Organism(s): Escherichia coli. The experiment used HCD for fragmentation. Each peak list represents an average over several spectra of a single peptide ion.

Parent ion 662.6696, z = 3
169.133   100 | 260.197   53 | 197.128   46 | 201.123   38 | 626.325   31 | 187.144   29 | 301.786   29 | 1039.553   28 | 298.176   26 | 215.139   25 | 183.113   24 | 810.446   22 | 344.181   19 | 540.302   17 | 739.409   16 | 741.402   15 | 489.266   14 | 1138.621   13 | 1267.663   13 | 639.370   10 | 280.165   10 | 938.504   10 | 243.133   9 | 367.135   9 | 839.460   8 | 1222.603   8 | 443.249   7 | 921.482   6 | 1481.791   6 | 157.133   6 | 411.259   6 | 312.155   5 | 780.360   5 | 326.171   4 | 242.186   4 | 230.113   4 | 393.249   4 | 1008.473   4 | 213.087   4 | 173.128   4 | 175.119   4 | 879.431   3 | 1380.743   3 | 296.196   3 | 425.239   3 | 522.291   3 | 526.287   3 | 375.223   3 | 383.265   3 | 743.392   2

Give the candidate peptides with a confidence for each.
LDPVT[+79.9663]LEVTQAIHNDLK
Certainty: very strong
Runners-up: -

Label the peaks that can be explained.
260.197 -> y2, 375.223 -> y3, 489.266 -> y4, 626.325 -> y5, 739.409 -> y6, 810.446 -> y7, 938.504 -> y8, 1039.553 -> y9, 1138.621 -> y10, 1267.663 -> y11, 1380.743 -> y12, 326.171 -> b3, 425.239 -> b4, 242.186 -> y2-H2O, 921.482 -> y8-NH3, 201.123 -> a2, 298.176 -> a3, 312.155 -> internal-DPV, 367.135 -> internal-HND, 443.249 -> internal-LEVT

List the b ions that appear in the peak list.
b3 and b4.